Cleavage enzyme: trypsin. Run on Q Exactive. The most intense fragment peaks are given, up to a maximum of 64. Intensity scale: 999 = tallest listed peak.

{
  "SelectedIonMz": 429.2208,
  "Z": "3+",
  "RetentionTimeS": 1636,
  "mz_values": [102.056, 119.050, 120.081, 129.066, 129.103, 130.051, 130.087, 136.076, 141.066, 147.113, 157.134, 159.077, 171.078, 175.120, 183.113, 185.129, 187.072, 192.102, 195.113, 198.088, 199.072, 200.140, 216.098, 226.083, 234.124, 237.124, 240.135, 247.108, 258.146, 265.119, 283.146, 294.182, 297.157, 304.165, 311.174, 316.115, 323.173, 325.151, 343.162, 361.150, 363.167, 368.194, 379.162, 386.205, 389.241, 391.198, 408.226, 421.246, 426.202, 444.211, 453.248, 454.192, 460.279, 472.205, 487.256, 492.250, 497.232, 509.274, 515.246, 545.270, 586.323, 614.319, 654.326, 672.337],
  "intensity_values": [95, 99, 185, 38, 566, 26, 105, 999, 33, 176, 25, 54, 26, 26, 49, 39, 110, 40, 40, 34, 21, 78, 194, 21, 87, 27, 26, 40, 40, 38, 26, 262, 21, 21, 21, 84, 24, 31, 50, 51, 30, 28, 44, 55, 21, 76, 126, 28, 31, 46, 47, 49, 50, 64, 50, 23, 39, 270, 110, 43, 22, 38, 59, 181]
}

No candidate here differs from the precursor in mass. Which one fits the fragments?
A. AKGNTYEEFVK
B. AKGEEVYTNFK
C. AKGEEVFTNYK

B.

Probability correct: 99%
Assignments: 102.056 (imm E) | 120.081 (imm F) | 129.103 (y1-H2O) | 130.087 (y1-NH3) | 136.076 (imm Y) | 147.113 (y1) | 159.077 (int. GE-CO) | 183.113 (b2-NH3) | 187.072 (int. GE) | 198.088 (int. TN-H2O) | 200.140 (b2) | 216.098 (int. TN) | 237.124 (int. YT-CO) | 240.135 (b3-NH3) | 247.108 (int. YT-H2O) | 265.119 (int. YT) | 294.182 (y2) | 316.115 (int. GEE) | 361.150 (int. YTN-H2O) | 363.167 (int. TNF) | 368.194 (b4-H2O) | 379.162 (int. YTN) | 386.205 (b4) | 391.198 (y3-NH3) | 408.226 (y3) | 444.211 (int. KGEE) | 487.256 (a5) | 492.250 (y4-NH3) | 497.232 (b5-H2O) | 509.274 (y4) | 515.246 (b5) | 586.323 (a6) | 614.319 (b6) | 654.326 (y5-H2O) | 672.337 (y5)